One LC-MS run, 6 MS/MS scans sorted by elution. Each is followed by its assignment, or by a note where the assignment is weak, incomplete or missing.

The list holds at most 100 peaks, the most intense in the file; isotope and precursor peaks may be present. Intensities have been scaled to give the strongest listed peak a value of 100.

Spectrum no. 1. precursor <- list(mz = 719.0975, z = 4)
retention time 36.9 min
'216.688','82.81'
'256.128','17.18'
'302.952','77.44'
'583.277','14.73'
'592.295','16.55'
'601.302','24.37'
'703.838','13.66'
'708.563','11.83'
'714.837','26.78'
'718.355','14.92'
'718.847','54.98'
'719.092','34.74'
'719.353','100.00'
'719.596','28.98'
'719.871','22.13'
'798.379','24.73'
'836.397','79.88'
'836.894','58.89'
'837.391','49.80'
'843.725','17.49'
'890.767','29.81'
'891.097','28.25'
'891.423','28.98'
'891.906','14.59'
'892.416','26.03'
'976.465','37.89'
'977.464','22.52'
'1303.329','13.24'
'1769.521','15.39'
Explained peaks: b3-H2O = 256.128; b6 = 583.277; b11-H2O++ = 592.295; b11++ = 601.302; prec++++ = 718.847; prec++++ isotope = 719.092; b8 = 798.379; y15++ = 836.397; y15++ isotope = 836.894; y15++ 2nd isotope = 837.391; y24+++ = 890.767; y24+++ isotope = 891.097; y24+++ 2nd isotope = 891.423; y16-NH3++ = 891.906; b16++ = 892.416; y9 = 976.465; y9 isotope = 977.464
Best match: TTAAHTQSFKQPSC[Carbamidomethyl]THISADEKAAER via the M+1 peak (confidence 0.60) / anything else (confidence 0.40)
Neutral mass: 2872.361 Da (M+1 peak)

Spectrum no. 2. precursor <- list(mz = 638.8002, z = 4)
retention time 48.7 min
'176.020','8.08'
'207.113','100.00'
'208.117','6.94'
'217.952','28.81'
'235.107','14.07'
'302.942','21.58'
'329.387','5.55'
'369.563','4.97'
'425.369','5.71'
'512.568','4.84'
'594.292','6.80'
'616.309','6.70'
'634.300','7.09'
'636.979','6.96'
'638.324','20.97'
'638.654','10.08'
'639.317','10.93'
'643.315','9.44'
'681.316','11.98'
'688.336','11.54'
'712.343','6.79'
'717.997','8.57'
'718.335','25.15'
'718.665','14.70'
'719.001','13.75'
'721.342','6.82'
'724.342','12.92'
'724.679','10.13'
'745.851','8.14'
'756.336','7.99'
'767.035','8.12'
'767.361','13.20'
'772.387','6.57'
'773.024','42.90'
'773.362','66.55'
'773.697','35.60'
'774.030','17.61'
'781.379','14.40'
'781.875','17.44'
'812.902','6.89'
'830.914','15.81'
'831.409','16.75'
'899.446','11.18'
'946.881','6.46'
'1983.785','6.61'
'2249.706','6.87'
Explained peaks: a2 = 207.113; a2 isotope = 208.117; b2 = 235.107; prec-NH3++++ = 634.300; y17+++ = 681.316; y11++ = 688.336; y12++ = 745.851; y13-H2O++ = 772.387; y19+++ = 773.024; y19+++ isotope = 773.362; y19+++ 2nd isotope = 773.697; y19+++ 3rd isotope = 774.030; y13++ = 781.379; y13++ isotope = 781.875; y14++ = 830.914; y14++ isotope = 831.409; y15++ = 899.446
Best match: SFFQDEHVADSENAENRPFRR via the M+1 peak (confidence 0.90)
Modified residues: none | Backbone bonds with an ion: 7 of 20 | Source protein: Protein PRRC2B (PRRC2B, Q5JSZ5) | Neutral mass: 2551.172 Da (M+1 peak)

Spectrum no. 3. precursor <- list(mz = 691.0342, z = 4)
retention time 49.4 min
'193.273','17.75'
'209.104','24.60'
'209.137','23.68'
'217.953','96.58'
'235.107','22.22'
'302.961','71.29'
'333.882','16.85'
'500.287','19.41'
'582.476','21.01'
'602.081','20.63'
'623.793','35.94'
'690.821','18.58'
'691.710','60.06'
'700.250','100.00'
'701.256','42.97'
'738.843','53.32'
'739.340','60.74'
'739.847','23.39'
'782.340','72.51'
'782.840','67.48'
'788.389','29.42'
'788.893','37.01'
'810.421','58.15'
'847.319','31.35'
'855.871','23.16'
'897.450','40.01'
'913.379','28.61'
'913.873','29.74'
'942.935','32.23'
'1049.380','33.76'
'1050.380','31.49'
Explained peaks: b2 = 209.104; int FS = 235.107; y11++ = 623.793; b7 = 700.250; b7 isotope = 701.256; y14++ = 782.340; y14++ isotope = 782.840; y7 = 810.421; b8 = 847.319; y15++ = 855.871; y8 = 897.450; y16++ = 913.379; y16++ isotope = 913.873; b10 = 1049.380; b10 isotope = 1050.380
Best match: HASSSDDFSDFSDDSDFSPSEKGHR via the M+2 peak (confidence 0.90)
Modified residues: none | Backbone bonds with an ion: 9 of 24 | Source protein: Zinc finger CCCH domain-containing protein 4 (ZC3H4, Q9UPT8) | Neutral mass: 2760.108 Da (M+2 peak)

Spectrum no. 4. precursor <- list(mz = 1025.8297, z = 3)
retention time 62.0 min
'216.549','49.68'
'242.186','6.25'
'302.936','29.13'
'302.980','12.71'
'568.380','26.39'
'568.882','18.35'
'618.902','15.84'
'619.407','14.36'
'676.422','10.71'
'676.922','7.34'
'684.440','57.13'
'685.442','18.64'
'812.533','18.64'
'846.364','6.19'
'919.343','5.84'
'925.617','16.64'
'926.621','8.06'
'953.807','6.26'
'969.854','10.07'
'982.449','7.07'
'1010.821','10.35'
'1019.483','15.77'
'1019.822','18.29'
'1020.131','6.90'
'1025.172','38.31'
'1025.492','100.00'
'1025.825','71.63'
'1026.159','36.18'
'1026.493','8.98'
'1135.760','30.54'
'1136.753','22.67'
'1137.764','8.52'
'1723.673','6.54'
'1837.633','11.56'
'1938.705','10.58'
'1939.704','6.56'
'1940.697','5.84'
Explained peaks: int LK = 242.186; y10++ = 568.380; y10++ isotope = 568.882; y11++ = 618.902; y11++ isotope = 619.407; y12++ = 676.422; y12++ isotope = 676.922; y6 = 684.440; y6 isotope = 685.442; y7 = 812.533; b16++ = 919.343; y8 = 925.617; y8 isotope = 926.621; b17++ = 969.854; prec-NH3+++ = 1019.483; prec-NH3+++ isotope = 1019.822; y10 = 1135.760; b16 = 1837.633; b17 = 1938.705; b17 isotope = 1939.704; b17 2nd isotope = 1940.697
Best match: KSKDEEEDEESDDADDTPILKPVSLLR via the M+2 peak (confidence 0.60) / anything else (confidence 0.40)
Neutral mass: 3074.467 Da (M+2 peak)

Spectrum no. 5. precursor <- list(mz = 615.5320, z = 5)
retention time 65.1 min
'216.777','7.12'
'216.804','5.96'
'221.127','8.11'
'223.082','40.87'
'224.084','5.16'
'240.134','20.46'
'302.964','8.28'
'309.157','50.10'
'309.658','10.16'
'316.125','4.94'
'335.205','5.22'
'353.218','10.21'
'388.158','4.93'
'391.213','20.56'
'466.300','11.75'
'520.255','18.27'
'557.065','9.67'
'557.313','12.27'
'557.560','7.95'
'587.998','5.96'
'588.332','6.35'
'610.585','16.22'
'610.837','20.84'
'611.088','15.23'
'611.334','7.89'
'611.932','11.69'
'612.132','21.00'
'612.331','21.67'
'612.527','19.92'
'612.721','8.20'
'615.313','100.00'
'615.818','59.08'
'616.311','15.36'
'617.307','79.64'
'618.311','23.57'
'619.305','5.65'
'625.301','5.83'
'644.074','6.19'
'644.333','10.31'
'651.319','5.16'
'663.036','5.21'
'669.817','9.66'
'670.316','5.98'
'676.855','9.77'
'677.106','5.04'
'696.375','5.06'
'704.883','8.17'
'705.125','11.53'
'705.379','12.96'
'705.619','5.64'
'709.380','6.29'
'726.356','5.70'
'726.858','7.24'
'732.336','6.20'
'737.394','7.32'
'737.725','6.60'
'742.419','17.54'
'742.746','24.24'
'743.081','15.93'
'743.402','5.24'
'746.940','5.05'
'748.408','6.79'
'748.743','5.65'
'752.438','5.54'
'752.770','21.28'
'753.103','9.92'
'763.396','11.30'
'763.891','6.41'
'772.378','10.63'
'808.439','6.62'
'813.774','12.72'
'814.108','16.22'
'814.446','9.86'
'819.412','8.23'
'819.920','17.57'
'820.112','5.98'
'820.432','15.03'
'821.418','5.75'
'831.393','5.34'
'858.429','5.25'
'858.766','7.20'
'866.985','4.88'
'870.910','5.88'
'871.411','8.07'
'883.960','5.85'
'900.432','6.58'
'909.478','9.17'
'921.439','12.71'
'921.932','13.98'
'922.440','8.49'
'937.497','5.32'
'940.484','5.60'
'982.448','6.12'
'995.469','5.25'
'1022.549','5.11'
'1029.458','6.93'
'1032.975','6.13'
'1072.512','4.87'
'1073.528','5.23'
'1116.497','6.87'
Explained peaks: b2-H2O = 240.134; y5++ = 309.157; y5++ isotope = 309.658; b3-H2O = 353.218; y3 = 391.213; b4-H2O = 466.300; y4 = 520.255; prec-H2O^5 = 611.932; prec-NH3^5 = 612.132; prec-NH3^5 isotope = 612.331; prec-NH3^5 2nd isotope = 612.527; y5 = 617.307; y5 isotope = 618.311; b6-H2O = 709.380; y6 = 732.336; y19+++ = 737.394; y19+++ isotope = 737.725; b19+++ = 748.408; b19+++ isotope = 748.743; y13++ = 763.396; y14++ = 819.920; y21+++ = 821.418; y7 = 831.393; y15++ = 883.960; y16++ = 940.484
Best match: EKLIQDHMAKLQLNLRPVDVDPECLR (confidence 0.90)
Modified residues: none | Backbone bonds with an ion: 11 of 25 | Source protein: Histone acetyltransferase KAT6A (KAT6A, Q92794) | Neutral mass: 3072.624 Da

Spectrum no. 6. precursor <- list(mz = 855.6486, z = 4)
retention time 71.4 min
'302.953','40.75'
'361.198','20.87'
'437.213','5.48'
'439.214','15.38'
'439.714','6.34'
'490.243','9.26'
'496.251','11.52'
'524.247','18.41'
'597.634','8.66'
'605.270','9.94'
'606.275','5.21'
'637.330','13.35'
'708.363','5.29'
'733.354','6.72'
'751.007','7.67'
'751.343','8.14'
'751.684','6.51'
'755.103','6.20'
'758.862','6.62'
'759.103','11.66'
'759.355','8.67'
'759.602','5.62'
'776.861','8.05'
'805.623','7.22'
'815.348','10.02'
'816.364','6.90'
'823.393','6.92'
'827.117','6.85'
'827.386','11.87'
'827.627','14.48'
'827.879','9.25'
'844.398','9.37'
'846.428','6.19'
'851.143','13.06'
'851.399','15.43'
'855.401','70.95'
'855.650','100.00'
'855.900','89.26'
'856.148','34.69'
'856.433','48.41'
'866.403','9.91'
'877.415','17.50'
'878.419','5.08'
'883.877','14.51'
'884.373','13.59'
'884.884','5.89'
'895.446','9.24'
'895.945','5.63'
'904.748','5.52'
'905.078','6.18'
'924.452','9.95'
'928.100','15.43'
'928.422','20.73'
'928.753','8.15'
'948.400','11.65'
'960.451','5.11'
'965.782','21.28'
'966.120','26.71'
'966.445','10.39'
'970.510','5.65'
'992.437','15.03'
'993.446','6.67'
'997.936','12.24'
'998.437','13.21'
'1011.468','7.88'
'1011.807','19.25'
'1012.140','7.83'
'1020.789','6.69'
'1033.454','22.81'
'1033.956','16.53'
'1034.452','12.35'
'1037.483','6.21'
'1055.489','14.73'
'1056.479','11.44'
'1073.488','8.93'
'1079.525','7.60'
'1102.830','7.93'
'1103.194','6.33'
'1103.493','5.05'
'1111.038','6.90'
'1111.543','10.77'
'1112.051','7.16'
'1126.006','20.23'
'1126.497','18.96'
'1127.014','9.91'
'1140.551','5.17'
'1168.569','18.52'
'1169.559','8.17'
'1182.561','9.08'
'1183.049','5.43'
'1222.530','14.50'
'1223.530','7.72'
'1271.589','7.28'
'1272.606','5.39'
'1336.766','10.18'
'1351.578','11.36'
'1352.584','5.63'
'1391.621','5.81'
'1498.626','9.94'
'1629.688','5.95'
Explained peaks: y2 = 361.198; int DAHL = 437.213; y7++ = 439.214; y7++ isotope = 439.714; y3 = 490.243; a5 = 496.251; b5 = 524.247; y4 = 605.270; y4 isotope = 606.275; b6 = 637.330; b7 = 708.363; y5 = 733.354; y19+++ = 751.007; y19+++ isotope = 751.343; y19+++ 2nd isotope = 751.684; y13++ = 815.348; b8 = 823.393; prec-NH3++++ = 851.143; prec-NH3++++ isotope = 851.399; prec++++ = 855.401; prec++++ isotope = 855.650; prec++++ 2nd isotope = 855.900; prec++++ 3rd isotope = 856.148; y7 = 877.415; y7 isotope = 878.419; y14++ = 883.877; y14++ isotope = 884.373; b17++ = 895.446; b17++ isotope = 895.945; b9 = 924.452; y24+++ = 928.100; y15++ = 948.400; y25+++ = 965.782; y25+++ isotope = 966.120; y8 = 992.437; y8 isotope = 993.446; y16++ = 997.936; y16++ isotope = 998.437; y26+++ = 1011.468; y26+++ isotope = 1011.807; y26+++ 2nd isotope = 1012.140; y17++ = 1033.454; y17++ isotope = 1033.956; y17++ 2nd isotope = 1034.452; b10-H2O = 1037.483; b10 = 1055.489; y28+++ = 1073.488; y9-H2O = 1103.493; y19++ = 1126.006; b21-H2O++ = 1140.551; b11 = 1168.569; y20++ = 1182.561; y10 = 1222.530; y10 isotope = 1223.530; b23++ = 1271.589; y11 = 1351.578; y11 isotope = 1352.584; y24++ = 1391.621; y12 = 1498.626; y13 = 1629.688
Best match: ISDAHLADTMIGKAVEHMFETEDGSKDEWR via the M+1 peak (confidence 0.99)
Modified residues: none | Backbone bonds with an ion: 23 of 29 | Source protein: Spindlin-1 (SPIN1, Q9Y657) | Neutral mass: 3418.565 Da (M+1 peak)

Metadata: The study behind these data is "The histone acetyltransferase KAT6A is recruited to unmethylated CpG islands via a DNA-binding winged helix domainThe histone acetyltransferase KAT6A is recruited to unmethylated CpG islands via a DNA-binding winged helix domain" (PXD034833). Sample from Homo sapiens. Whole cell NP-40 extracts; FLAG M2 agarose immunoprecipitation; on-bead trypsin digestion after reduction/alkylation; nanoLC C18 25 cm, 50-min gradient; Q Exactive HF data-dependent top10 acquisition, label free. Sample details: strain: HEK293; material: cells; extract: FLAG immunoprecipitation. Digested with trypsin. Spectra from Q Exactive HF, fragmentation method HCD.